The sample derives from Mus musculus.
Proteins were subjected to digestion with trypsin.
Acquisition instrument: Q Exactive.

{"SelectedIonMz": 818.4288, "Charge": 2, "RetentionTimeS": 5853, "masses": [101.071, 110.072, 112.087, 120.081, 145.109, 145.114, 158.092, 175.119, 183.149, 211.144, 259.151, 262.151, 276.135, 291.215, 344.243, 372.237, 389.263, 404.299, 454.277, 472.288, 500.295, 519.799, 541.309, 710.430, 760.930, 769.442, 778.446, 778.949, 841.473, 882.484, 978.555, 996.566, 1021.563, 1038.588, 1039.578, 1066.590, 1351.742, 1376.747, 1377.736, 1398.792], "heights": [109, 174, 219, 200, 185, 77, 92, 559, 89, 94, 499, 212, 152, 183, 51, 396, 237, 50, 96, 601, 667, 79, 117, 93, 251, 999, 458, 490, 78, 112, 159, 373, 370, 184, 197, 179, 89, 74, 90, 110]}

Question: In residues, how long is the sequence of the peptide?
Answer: It has 12 residues.

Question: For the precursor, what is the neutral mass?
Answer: That works out to 1634.843 Da: (m/z − 1.00728) × 2.

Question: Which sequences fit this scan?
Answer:
#1 [iTRAQ4plex]-NLQPLMRS[Phospho]PISR (confidence 0.99)

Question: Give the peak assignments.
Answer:
* 101.071 = imm Q
* 112.087 = imm R-NH3
* 145.109 = tag ion
* 158.092 = y1-NH3
* 175.119 = y1
* 183.149 = internal PL-CO
* 211.144 = internal PL
* 259.151 = b1
* 262.151 = y2
* 344.243 = a2
* 372.237 = b2
* 454.277 = y4-H2O
* 472.288 = y4
* 500.295 = b3
* 519.799 = y9-H3PO4++
* 541.309 = y5-H3PO4
* 710.430 = b5
* 769.442 = p-H3PO4++
* 841.473 = b6
* 1038.588 = y9-H3PO4
* 1066.590 = b8-H3PO4

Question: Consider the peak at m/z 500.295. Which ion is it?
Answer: m/z 500.295 is assigned as b3, that is, the first 3 residues (NLQ), charge 1+.

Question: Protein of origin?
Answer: E3 ubiquitin-protein ligase RBBP6 (Rbbp6, P97868), residues 354 to 365.

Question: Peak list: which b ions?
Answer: b1, b2, b3, b5 and b6.